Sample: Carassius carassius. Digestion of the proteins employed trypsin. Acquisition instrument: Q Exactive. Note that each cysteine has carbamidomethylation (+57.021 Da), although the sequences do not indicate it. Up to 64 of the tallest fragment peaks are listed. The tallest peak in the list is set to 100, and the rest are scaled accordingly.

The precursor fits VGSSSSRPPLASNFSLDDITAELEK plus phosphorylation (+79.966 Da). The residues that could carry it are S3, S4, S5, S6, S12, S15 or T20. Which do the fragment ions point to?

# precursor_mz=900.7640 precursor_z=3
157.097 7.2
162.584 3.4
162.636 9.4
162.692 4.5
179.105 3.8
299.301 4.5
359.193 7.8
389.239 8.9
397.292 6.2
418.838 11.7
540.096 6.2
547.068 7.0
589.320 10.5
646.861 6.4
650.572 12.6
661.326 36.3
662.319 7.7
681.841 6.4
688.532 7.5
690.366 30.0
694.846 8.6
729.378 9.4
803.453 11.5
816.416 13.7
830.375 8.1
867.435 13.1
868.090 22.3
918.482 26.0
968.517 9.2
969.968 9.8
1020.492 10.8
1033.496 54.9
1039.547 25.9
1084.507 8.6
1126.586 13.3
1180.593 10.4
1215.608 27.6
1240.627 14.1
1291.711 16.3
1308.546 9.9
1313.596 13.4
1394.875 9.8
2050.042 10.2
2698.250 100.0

The fragment evidence, b12 at 1126.586, b13 at 1240.627 and y11 at 1313.596, agrees with S15 but not with S12. Ion evidence (y6 at 690.366, y8 at 918.482 and y9 at 1033.496) fits S15, not T20. The ions b7 at 661.326, b11 at 1039.547 and b13 at 1240.627 fit S15 and not S6. The peptide is VGSSSSRPPLASNFS(+79.97)LDDITAELEK, with the modification on S15.

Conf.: firm
Fragment matches:
b2: 157.10
y3: 389.24
y5: 589.32
b7: 661.33
y12-H3PO4++: 681.84
y6: 690.37
y7: 803.45
y8: 918.48
b10: 968.52
y18++: 1020.49
y9: 1033.50
b11: 1039.55
b12: 1126.59
y11-H3PO4: 1215.61
b13: 1240.63
y11: 1313.60